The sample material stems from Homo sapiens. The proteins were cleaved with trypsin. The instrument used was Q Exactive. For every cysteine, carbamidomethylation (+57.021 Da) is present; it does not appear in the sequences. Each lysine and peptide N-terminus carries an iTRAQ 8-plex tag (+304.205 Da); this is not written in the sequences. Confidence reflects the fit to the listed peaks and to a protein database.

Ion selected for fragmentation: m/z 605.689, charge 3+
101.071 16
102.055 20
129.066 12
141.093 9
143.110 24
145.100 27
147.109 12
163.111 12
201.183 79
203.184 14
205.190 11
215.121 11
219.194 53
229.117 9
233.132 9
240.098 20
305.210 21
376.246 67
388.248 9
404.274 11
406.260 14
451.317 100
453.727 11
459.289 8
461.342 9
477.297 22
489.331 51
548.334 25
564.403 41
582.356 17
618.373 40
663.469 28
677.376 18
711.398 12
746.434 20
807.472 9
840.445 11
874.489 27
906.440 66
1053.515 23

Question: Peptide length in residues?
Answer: The peptide has 11 residues.

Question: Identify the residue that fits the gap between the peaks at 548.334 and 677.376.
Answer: Between the peaks lies a gap of 129.042, matching glutamate (E), for which the residue mass is 129.043.

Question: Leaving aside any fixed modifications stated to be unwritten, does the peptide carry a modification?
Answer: No modifications to list.

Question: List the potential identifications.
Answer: TAAENDFVVLK 99%

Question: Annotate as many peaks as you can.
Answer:
| m/z | ion |
|---|---|
| 451.317 | y1 |
| 564.403 | y2 |
| 663.469 | y3 |
| 406.260 | b1 |
| 477.297 | b2 |
| 548.334 | b3 |
| 677.376 | b4 |
| 906.440 | b6 |
| 1053.515 | b7 |
| 459.289 | b2-18 |
| 102.055 | Imm-E |
| 305.210 | whole tag |
Probably mixed in: ALEQQVEEMK, charge 3, m/z 605.00; its peaks: b2 489.331, y2 582.356, b3 618.373, y3 711.398, b4 746.434, y4 840.445, b5 874.489